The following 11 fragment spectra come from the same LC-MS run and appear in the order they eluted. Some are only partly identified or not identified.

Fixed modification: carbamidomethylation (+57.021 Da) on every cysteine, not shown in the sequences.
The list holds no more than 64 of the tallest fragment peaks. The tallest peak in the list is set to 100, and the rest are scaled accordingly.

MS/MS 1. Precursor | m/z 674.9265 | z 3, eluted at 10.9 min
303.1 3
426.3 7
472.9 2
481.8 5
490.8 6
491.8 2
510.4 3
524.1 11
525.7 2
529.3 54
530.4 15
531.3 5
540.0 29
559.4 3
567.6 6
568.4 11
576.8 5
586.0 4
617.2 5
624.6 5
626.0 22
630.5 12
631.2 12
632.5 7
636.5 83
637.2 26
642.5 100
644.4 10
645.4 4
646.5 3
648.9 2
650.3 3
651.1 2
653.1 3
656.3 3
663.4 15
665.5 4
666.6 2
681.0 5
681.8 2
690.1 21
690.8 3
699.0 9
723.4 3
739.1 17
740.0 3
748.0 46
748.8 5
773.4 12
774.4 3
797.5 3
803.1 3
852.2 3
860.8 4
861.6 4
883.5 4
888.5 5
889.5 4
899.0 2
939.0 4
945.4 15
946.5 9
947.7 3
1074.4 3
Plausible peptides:
#1 KEGDHS[Phospho]SQEGDEDPEQR (confidence 55%)
#2 KEGDHSS[Phospho]QEGDEDPEQR (confidence 40%)
Peaks accounted for (top candidate): 529.3 y4, 644.4 y5, 773.4 y6, 888.5 y7, 945.4 y8, 1074.4 y9, 797.5 y13²⁺, 883.5 y15²⁺, 540.0 b9²⁺, 568.4 b10²⁺, 626.0 b11²⁺, 690.1 b12²⁺, 748.0 b13²⁺, 860.8 b15²⁺, 899.0 y16-H3PO4²⁺, 723.4 b7-H3PO4, 426.3 b8-H3PO4²⁺, 490.8 b9-H3PO4²⁺, 576.8 b11-H3PO4²⁺, 699.0 b13-H3PO4²⁺, 739.1 b13-H2O²⁺ or b13-NH3²⁺, 642.5 precursor-H3PO4³⁺, 530.4 y4+i, 774.4 y6+i, 946.5 y8+i

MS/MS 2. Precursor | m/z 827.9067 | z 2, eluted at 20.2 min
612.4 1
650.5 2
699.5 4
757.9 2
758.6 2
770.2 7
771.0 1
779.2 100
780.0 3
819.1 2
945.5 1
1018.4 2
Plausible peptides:
#1 [Acetyl]-SQPGPKPAAS[Phospho]PRPSR (confidence 80%)
Peaks accounted for: 699.5 y13²⁺, 945.5 b10-H3PO4, 819.1 precursor-H2O²⁺

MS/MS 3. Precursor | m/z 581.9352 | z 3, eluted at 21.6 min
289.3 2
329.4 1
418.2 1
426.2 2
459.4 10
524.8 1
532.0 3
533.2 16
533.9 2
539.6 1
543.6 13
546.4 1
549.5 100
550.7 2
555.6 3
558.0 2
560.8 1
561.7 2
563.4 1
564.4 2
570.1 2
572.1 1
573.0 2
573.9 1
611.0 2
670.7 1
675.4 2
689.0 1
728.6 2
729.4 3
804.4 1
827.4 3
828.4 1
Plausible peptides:
#1 RLSS[Phospho]TSDIEEKENR (confidence 45%)
#2 RLS[Phospho]STSDIEEKENR (confidence 40%)
#3 RLSSTS[Phospho]DIEEKENR (confidence 5%)
#4 RLSST[Phospho]SDIEEKENR (confidence 5%)
Peaks accounted for (top candidate): 459.4 y7²⁺, 611.0 y10²⁺, 827.4 b7, 729.4 b7-H3PO4, 549.5 precursor-H3PO4³⁺, 828.4 b7+i

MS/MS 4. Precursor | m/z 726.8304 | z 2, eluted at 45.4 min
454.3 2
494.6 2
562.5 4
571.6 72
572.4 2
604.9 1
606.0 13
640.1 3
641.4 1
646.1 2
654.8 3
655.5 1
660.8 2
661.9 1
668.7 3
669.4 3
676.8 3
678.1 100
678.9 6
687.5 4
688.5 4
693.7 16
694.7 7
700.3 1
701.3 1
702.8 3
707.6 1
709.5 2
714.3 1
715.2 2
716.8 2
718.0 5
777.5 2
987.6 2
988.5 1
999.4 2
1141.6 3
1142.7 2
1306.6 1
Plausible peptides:
#1 SGS[Phospho]PGPLHSVSGYK (confidence 98%)
Peaks accounted for: 1141.6 y11, 571.6 y11²⁺, 654.8 y12²⁺, 562.5 y11-H2O²⁺, 606.0 y12-H3PO4²⁺, 646.1 y12-H2O²⁺, 988.5 b11-H3PO4, 678.1 precursor-H3PO4²⁺, 718.0 precursor-H2O²⁺, 1142.7 y11+i

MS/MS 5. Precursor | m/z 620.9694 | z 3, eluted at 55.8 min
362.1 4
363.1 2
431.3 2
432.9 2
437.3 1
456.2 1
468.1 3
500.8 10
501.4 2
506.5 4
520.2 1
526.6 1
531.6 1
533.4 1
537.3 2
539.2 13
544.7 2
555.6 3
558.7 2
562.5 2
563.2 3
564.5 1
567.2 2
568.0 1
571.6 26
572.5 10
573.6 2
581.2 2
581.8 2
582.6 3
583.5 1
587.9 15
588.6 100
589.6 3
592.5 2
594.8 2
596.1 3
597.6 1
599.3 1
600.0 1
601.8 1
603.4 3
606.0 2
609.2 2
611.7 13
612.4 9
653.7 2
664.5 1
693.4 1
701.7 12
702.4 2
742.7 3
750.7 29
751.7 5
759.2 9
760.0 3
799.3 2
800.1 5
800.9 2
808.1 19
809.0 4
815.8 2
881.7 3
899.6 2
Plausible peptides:
#1 VFDPEGKGS[Phospho]LKADYVR (confidence 95%)
Peaks accounted for: 432.9 y7²⁺, 750.7 y13²⁺, 500.8 y13³⁺, 808.1 y14²⁺, 539.2 y14³⁺, 881.7 y15²⁺, 759.2 y14-H3PO4²⁺, 701.7 y13-H3PO4²⁺ or y12²⁺, 588.6 precursor-H3PO4³⁺

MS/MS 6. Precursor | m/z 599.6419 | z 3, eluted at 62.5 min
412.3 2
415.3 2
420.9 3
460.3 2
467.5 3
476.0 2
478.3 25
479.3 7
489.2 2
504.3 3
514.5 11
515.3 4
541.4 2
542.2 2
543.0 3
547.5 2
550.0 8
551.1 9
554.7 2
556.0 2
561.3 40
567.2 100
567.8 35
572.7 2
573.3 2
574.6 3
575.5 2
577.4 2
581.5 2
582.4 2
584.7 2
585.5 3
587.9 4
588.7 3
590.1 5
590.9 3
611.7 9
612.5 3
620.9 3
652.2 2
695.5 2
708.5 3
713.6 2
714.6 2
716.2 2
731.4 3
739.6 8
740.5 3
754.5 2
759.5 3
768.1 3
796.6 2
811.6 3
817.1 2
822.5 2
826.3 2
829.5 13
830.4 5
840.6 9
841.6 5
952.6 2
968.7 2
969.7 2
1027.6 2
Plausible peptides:
#1 RLPFPQTKPSS[Phospho]PSFK (confidence 65%)
#2 RLPFPQTKPS[Phospho]SPSFK (confidence 30%)
Peaks accounted for (top candidate): 478.3 y4, 829.5 y7, 415.3 y7²⁺, 514.5 b4, 739.6 b6, 840.6 b7, 420.9 b7²⁺, 968.7 b8, 551.1 b14³⁺, 460.3 y4-H2O, 611.7 b11-H3PO4²⁺, 567.2 precursor-H3PO4³⁺, 515.3 b4+i, 740.5 b6+i, 830.4 y7+i, 841.6 b7+i

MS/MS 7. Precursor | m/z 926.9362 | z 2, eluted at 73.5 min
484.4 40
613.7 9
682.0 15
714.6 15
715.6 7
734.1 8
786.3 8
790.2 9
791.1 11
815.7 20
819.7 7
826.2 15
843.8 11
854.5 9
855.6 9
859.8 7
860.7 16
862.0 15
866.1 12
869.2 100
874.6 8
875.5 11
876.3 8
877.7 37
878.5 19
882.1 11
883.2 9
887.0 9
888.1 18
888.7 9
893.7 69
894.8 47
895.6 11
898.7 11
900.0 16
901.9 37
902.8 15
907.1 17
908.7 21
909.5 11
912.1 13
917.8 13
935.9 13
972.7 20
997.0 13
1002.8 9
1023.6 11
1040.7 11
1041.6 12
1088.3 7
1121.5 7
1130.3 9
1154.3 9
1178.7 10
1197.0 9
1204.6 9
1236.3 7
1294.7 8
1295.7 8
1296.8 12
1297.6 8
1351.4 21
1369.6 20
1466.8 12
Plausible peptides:
#1 AMALGDSS[Phospho]PQTTEPVLR (confidence 70%)
#2 AMALGDS[Phospho]SPQTTEPVLR (confidence 20%)
Peaks accounted for (top candidate): 484.4 y4, 613.7 y5, 714.6 y6, 815.7 y7, 1040.7 y9, 1294.7 y11, 734.1 y13²⁺, 826.2 y15²⁺, 1369.6 b13, 1023.6 y9-NH3, 1041.6 b11-H3PO4, 1121.5 b11-H2O, 1466.8 y13 or b14, 877.7 precursor-H3PO4²⁺, 1295.7 y11+i

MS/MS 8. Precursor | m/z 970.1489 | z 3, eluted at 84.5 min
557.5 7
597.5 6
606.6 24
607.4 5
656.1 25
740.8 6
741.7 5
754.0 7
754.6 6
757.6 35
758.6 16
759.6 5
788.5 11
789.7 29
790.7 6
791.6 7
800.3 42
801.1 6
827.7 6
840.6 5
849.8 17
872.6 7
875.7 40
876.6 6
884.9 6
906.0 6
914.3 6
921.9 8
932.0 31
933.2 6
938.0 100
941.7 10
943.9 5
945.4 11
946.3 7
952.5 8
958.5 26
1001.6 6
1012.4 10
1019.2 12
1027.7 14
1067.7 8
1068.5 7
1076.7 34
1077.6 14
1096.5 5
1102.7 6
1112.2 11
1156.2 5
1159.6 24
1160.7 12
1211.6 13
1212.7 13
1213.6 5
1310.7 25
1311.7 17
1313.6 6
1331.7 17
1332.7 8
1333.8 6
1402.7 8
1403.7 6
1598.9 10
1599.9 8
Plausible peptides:
#1 LGS[Phospho]PARHSPLDVPVAGDGTEDPSLTALR (confidence 60%)
#2 LGSPARHS[Phospho]PLDVPVAGDGTEDPSLTALR (confidence 30%)
Peaks accounted for (top candidate): 757.6 y7, 872.6 y8, 1001.6 y9, 1102.7 y10, 1159.6 y11, 1331.7 y13, 1402.7 y14, 1598.9 y16, 800.3 y16²⁺, 849.8 y17²⁺, 1012.4 y20²⁺, 1096.5 b10, 1211.6 b11, 606.6 b11²⁺, 1310.7 b12, 656.1 b12²⁺, 754.0 b14²⁺, 789.7 b15²⁺, 875.7 b17²⁺, 1019.2 b20²⁺, 1076.7 b21²⁺, 1313.6 y13-H2O, 840.6 y17-H2O²⁺, 788.5 b8-H3PO4, 557.5 b11-H3PO4²⁺, 740.8 b15-H3PO4²⁺, 945.4 b19-H2O²⁺, 1027.7 b21-H3PO4²⁺, 1067.7 b21-H2O²⁺, 938.0 precursor-H3PO4³⁺, 758.6 y7+i, 1160.7 y11+i, 1311.7 b12+i, 1332.7 y13+i, 1403.7 y14+i, 1599.9 y16+i

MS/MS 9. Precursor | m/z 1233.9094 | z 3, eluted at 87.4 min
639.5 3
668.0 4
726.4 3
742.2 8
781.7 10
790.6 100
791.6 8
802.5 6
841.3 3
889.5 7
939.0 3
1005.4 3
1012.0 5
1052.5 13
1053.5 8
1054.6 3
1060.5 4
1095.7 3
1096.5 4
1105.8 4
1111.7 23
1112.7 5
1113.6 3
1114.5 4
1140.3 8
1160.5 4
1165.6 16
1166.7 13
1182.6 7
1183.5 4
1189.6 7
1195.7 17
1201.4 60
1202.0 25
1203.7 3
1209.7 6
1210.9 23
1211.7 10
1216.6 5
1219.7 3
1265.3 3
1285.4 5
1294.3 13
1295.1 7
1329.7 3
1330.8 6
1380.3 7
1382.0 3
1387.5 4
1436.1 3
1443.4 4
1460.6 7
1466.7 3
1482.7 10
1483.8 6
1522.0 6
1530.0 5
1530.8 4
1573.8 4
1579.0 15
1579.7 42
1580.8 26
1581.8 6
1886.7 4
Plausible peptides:
#1 SPSANSPQSSAVSPT[Phospho]PDITSEPPGYIYSSNFHAVK (confidence 50%)
#2 SPSANSPQSSAVS[Phospho]PTPDITSEPPGYIYSSNFHAVK (confidence 35%)
Peaks accounted for (top candidate): 802.5 y7, 889.5 y8, 1052.5 y9, 1165.6 y10, 1482.7 y13, 742.2 y13²⁺, 1579.7 y14, 790.6 y14²⁺, 1111.7 y20²⁺, 1294.3 y23²⁺, 1579.0 y29²⁺, 1096.5 b12-NH3, 1182.6 b13-H2O, 1460.6 b15-H2O, 1012.0 b21-H3PO4²⁺, 1060.5 b22-H3PO4²⁺, 1201.4 precursor-H3PO4³⁺, 1053.5 y9+i, 1166.7 y10+i, 1483.8 y13+i, 1580.8 y14+i

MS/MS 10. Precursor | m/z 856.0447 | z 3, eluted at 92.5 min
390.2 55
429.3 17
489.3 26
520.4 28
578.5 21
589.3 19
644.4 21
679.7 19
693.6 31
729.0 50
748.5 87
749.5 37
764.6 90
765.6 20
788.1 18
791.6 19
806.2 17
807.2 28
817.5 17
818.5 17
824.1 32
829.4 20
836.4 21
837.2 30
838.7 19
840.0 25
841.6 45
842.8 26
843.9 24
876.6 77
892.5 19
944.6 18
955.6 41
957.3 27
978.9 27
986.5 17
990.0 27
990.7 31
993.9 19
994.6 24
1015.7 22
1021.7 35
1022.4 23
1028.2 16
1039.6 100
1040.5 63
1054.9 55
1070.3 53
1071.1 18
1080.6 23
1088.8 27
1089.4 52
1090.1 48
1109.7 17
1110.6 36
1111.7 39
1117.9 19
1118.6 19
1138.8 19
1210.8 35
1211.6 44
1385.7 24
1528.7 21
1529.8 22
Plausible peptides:
#1 TLTIS[Phospho]QCSLADDAAYQCVVGGEK (confidence 40%)
#2 TLTISQCS[Phospho]LADDAAYQCVVGGEK (confidence 30%)
#3 T[Phospho]LTISQCSLADDAAYQCVVGGEK (confidence 10%)
#4 TLT[Phospho]ISQCSLADDAAYQCVVGGEK (confidence 10%)
Peaks accounted for (top candidate): 390.2 y4, 489.3 y5, 748.5 y7, 876.6 y8, 1039.6 y9, 520.4 y9²⁺, 1110.6 y10, 429.3 b4, 1385.7 b12, 693.6 b12²⁺, 729.0 b13²⁺, 764.6 b14²⁺, 990.0 b17²⁺, 1089.4 b19²⁺, 1210.8 b22²⁺, 644.4 b12-H3PO4²⁺, 837.2 b15-H2O²⁺, 990.7 b18-H3PO4²⁺, 749.5 y7+i, 1040.5 y9+i

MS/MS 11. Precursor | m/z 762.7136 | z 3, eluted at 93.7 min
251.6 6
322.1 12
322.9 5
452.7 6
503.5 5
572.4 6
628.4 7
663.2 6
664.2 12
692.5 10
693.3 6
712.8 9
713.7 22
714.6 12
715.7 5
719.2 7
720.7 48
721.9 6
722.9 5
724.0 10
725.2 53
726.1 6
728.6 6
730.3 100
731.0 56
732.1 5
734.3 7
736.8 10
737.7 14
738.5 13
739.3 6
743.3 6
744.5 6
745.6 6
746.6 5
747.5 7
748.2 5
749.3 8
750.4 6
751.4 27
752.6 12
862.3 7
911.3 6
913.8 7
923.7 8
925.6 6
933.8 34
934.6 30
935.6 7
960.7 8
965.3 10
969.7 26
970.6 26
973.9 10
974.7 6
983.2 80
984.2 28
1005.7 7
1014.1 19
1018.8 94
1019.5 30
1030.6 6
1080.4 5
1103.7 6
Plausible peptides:
#1 IHAPLFSHIS[Phospho]GIATEEGADLK (confidence 90%)
#2 IHAPLFS[Phospho]HISGIATEEGADLK (confidence 10%)
Peaks accounted for (top candidate): 862.3 y8, 1103.7 y11, 692.5 y13²⁺, 983.2 y18²⁺, 1018.8 y19²⁺, 725.2 y20³⁺, 322.1 b3, 712.8 b13²⁺, 1014.1 b19²⁺, 743.3 y7-H2O, 969.7 y19-H3PO4²⁺, 628.4 b12-H3PO4²⁺, 664.2 b13-H3PO4²⁺, 965.3 b19-H3PO4²⁺, 730.3 precursor-H3PO4³⁺

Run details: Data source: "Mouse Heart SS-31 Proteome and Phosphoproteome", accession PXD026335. The specimen is from Mus musculus. The sample: material: heart; extract: phosphopeptide enrichment (Fe-IMAC); method: LTQ Orbitrap Velos, CID ion trap MS/MS. Digestion: trypsin. These are CID spectra. The fragment scans are low resolution (about ±0.5 m/z).